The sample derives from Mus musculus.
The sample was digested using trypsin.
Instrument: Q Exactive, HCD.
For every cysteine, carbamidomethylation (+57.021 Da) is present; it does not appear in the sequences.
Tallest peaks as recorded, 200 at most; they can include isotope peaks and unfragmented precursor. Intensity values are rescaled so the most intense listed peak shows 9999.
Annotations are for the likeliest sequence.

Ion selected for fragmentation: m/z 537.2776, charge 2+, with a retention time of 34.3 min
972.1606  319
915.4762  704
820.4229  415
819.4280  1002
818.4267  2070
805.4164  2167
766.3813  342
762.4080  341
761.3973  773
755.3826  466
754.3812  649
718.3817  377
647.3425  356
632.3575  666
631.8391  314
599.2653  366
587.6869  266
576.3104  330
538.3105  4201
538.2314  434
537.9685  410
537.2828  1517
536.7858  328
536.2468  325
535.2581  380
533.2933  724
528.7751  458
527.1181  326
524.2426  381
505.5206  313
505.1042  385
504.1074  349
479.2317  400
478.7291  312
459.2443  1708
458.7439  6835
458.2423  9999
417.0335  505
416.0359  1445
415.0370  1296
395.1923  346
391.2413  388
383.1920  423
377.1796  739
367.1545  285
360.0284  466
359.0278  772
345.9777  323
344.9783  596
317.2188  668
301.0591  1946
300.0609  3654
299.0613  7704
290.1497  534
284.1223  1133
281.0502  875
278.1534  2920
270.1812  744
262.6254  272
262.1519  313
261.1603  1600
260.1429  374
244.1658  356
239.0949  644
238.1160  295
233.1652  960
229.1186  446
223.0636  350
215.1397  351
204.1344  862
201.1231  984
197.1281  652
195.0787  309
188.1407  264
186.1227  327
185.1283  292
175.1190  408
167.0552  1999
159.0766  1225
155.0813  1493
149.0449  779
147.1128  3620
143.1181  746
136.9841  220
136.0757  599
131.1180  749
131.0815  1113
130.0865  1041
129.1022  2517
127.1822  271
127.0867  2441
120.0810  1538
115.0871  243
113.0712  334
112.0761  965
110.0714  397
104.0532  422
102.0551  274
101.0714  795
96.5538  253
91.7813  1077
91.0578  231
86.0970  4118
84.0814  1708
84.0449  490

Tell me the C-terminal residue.
K, that is, lysine.

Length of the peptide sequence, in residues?
11 residues in total.

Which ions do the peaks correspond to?
147.1128 -> y1 +K | 317.2188 -> y3 +AV | 533.2933 -> y5 +TD | 632.3575 -> y6 +V | 761.3973 -> y7 +E | 818.4267 -> y8 +G | 915.4762 -> y9 +P | 458.2423 -> y9^2 | 159.0766 -> b2 +AS | 129.1022 -> y1-H2O | 130.0865 -> y1-NH3 | 238.1160 -> b3-H2O | 131.0815 -> a2 | 284.1223 -> internal-PGE | 383.1920 -> internal-PGEV | 599.2653 -> internal-PGEVTD | 84.0449 -> imm E-H2O | 84.0814 -> imm K-NH3 | 102.0551 -> imm E | 458.7439 -> y9^2 iso1 | 459.2443 -> y9^2 iso2 | 819.4280 -> y8 iso1

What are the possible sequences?
ASPGEVTDAVK
Est. probability: 99%
Alternative assignments: none in contention

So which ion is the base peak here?
m/z 458.2423 is identified as y9^2, representing the last 9 residues (PGEVTDAVK), charge 2+.

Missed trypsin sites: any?
Count: 0.